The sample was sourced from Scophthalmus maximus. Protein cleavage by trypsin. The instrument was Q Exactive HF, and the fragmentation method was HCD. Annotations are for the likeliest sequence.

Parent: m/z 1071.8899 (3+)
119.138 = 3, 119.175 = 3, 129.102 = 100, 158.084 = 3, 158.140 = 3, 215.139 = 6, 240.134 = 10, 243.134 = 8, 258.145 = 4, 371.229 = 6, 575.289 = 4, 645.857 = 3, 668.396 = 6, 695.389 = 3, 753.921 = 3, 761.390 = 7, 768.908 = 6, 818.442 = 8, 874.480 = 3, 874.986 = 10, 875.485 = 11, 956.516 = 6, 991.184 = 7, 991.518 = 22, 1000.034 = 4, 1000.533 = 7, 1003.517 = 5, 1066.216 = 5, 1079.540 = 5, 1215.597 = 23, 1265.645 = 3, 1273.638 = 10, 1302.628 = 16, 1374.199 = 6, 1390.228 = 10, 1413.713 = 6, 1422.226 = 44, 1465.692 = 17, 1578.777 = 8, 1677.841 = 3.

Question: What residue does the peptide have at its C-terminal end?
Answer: Arginine [R].

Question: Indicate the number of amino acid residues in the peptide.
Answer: 29 residues long.

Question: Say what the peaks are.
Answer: 575.289 -> y5 | 761.390 -> y7 +SV | 874.480 -> y8 +I | 1003.517 -> y9 +E | 1215.597 -> y11 +PD | 1302.628 -> y12 +S | 1465.692 -> y13 +Y | 1578.777 -> y14 +I | 1677.841 -> y15 +V | 1079.540 -> y19^2+ | 1273.638 -> y23^2+ | 1422.226 -> y26^2+ +PSI | 991.184 -> y27^3+ +K | 243.134 -> b2 +LE | 371.229 -> b3 +K | 668.396 -> b6 +PSI | 645.857 -> b12^2+ | 695.389 -> b13^2+ +V | 768.908 -> b14^2+ +M(ox) | 818.442 -> b15^2+ +V | 874.986 -> b16^2+ +I | 956.516 -> b17^2+ +Y | 1000.034 -> b18^2+ +S | 1413.713 -> y26-NH3^2+ | 991.518 -> b18-NH3^2+ | 215.139 -> a2 | 1066.216 -> precursor-NH3^3+ | 240.134 -> internal EK-H2O | 258.145 -> internal EK | 875.485 -> b16^2+ isotope | 1000.533 -> b18^2+ isotope

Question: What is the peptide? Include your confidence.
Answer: LEKPSISLTSPHVM(ox)VIYSPDEISVTQGNR
Conf.: 99%